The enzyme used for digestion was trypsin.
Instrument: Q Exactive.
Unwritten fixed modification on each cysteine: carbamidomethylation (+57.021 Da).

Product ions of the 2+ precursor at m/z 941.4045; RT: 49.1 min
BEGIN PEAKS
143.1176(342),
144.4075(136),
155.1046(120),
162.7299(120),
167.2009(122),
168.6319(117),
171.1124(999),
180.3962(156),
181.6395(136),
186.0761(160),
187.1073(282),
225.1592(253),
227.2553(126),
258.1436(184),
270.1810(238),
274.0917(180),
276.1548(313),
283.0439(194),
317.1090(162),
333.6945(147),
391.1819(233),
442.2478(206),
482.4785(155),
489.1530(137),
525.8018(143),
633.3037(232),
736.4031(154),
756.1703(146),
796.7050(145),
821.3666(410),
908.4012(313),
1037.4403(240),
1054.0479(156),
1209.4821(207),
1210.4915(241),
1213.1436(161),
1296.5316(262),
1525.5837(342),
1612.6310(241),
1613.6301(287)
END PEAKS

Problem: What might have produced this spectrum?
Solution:
* VAVSGGDSGDESGMELDEK | near certain, 99%

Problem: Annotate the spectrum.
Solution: {"143.1176": "a2", "171.1124": "b2", "187.1073": "int. VS", "258.1436": "y2-H2O", "270.1810": "b3", "276.1548": "y2", "317.1090": "int. SGGD", "391.1819": "y3", "633.3037": "y5", "821.3666": "y7", "908.4012": "y8", "1037.4403": "y9", "1209.4821": "y11", "1210.4915": "y11 iso1", "1296.5316": "y12", "1525.5837": "y15", "1612.6310": "y16", "1613.6301": "y16 iso1"}